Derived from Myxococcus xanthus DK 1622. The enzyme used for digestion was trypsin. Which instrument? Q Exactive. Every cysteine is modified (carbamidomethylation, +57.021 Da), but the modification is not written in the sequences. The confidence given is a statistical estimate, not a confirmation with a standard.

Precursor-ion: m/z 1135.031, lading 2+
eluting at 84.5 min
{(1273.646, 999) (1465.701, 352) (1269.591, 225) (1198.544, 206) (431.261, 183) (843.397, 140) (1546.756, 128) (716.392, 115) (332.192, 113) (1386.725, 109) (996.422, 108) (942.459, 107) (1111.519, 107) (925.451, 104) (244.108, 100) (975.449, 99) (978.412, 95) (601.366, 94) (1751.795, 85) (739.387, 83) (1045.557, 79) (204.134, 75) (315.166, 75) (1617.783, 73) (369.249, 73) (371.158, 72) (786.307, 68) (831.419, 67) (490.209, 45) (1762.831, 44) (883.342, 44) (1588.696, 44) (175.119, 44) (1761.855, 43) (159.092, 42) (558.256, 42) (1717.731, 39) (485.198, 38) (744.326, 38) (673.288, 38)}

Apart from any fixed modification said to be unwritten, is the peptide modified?
No reportable modification.

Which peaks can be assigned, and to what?
| m/z | ion |
|---|---|
| 204.13 | y2 |
| 332.19 | y3 |
| 431.26 | y4 |
| 601.37 | y6 |
| 716.39 | y7 |
| 831.42 | y8 |
| 1045.56 | y10 |
| 1273.65 | y12 |
| 1386.73 | y13 |
| 1546.76 | y14 |
| 1617.78 | y15 |
| 1761.86 | y17 |
| 244.11 | b2 |
| 883.34 | b8 |
| 996.42 | b9 |
| 315.17 | y3-NH3 |
| 490.21 | b4-H2O |
| 978.41 | b9-H2O |
| 558.26 | int(PMTLD) |
| 673.29 | int(PMTLDD) |
| 159.09 | W immonium |

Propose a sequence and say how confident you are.
1) WGYTGSACIPMTLDDAVVQGK: 0.99